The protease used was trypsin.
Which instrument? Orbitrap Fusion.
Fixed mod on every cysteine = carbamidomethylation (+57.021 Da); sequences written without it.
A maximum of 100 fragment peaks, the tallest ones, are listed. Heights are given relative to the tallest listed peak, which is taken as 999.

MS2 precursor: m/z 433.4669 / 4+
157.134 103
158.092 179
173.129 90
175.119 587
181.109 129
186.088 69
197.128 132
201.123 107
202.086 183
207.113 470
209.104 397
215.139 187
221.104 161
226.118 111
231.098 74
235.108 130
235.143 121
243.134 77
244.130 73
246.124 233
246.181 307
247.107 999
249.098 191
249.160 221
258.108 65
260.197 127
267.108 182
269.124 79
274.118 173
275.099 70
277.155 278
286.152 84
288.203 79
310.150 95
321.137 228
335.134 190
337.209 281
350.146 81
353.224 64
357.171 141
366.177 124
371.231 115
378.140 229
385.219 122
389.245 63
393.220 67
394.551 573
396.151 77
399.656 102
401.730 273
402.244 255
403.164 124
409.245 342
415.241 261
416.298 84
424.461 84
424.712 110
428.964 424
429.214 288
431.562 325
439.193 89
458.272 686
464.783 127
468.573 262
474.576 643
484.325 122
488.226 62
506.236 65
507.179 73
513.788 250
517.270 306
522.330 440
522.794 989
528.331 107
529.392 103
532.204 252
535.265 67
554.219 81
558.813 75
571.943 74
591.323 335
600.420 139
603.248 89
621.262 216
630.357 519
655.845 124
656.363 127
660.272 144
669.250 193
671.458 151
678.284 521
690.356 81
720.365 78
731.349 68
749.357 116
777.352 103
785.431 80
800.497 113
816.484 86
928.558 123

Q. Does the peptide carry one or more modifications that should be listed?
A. No modifications to list.

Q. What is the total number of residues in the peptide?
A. Its length is 13 residues.

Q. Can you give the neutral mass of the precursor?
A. 1729.838 Da; that is (m/z − 1.00728) times 4.

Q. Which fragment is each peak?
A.
  522.794 y8 2+
  458.272 y7 2+
  175.119 y1
  394.551 y9 3+
  428.964 precursor-H2O 4+
  591.323 y9 2+
  429.214 precursor-NH3 4+
  337.209 y5 2+
  401.730 y6 2+
  415.241 y3-NH3
  532.204 b4-H2O
  513.788 y8-H2O 2+
  378.140 int. EEH-H2O
  335.134 b5-H2O 2+
  158.092 y1-NH3
  274.118 b2-H2O
  403.164 b3-H2O
  655.845 y10 2+
  528.331 y4-NH3
  399.656 b6-H2O 2+
  785.431 y6-NH3
  720.365 y11 2+
  396.151 int. EEH
  275.099 b2-NH3
  393.220 y6-NH3 2+

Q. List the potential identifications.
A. QYEEHELEQITRR
Match confidence: 99%
Looks chimeric with: HATEDDLKAIDKEIK [z=4] - b2 209.104, y2 260.197, b3 310.150, b4 439.193, b5 554.219, b6 669.250, y7 816.484